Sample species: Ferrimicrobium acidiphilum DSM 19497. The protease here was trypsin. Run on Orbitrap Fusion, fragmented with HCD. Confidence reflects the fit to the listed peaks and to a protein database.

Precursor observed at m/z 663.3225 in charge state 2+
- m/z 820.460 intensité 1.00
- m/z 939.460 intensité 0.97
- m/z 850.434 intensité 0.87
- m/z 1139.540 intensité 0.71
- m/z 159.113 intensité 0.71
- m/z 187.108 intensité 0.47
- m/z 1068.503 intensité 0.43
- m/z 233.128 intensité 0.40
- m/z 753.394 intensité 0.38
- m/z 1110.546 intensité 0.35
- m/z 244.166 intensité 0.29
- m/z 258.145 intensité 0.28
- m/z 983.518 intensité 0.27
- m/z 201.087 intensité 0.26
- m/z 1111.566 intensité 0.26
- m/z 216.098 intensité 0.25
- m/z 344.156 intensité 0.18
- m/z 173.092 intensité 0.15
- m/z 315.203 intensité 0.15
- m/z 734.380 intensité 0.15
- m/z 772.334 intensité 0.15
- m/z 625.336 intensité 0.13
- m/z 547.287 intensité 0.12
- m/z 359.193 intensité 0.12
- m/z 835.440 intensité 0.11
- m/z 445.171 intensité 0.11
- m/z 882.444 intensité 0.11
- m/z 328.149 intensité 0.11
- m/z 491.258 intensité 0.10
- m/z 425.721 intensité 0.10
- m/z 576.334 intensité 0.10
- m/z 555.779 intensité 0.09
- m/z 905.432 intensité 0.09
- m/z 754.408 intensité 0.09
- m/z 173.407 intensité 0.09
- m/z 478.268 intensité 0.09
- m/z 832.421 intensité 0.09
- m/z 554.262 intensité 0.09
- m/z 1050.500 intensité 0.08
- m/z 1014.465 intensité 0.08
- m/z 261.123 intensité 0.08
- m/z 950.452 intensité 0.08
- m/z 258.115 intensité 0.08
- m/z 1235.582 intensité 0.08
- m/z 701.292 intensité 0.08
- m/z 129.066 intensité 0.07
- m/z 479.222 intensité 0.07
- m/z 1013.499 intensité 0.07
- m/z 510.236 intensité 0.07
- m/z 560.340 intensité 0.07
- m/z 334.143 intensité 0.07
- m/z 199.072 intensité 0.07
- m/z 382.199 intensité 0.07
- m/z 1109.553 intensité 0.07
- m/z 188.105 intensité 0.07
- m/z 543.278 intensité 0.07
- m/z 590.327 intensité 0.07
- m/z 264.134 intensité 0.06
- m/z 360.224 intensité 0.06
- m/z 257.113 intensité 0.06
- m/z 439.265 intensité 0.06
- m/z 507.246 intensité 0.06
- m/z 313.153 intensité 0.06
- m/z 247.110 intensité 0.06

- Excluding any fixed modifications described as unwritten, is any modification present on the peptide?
  Modifications to report: none.

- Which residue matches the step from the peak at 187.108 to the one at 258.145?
  Observed 71.037, residue mass 71.037, matched to alanine (A).

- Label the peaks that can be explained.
  a2: 159.11
b2: 187.11
y2: 244.17
b3: 258.15
y3: 315.20
y4: 478.27
y5: 625.34
y7: 753.39
y8: 882.44
y9: 939.46
y10-H2O: 1050.50
y10: 1068.50
y11: 1139.54

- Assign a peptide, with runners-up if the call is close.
  SVAEGEGAFYAPK
Certainty: almost certain

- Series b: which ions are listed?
  b2 and b3.

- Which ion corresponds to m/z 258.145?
  The signal at m/z 258.145 is annotated b3: the first 3 residues (SVA), charge 1+.

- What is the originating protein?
  Threonine--tRNA ligase (thrZ, A0A0D8FXE8), residues 454 to 466.

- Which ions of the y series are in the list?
  y2, y3, y4, y5, y7, y8, y9, y10 and y11.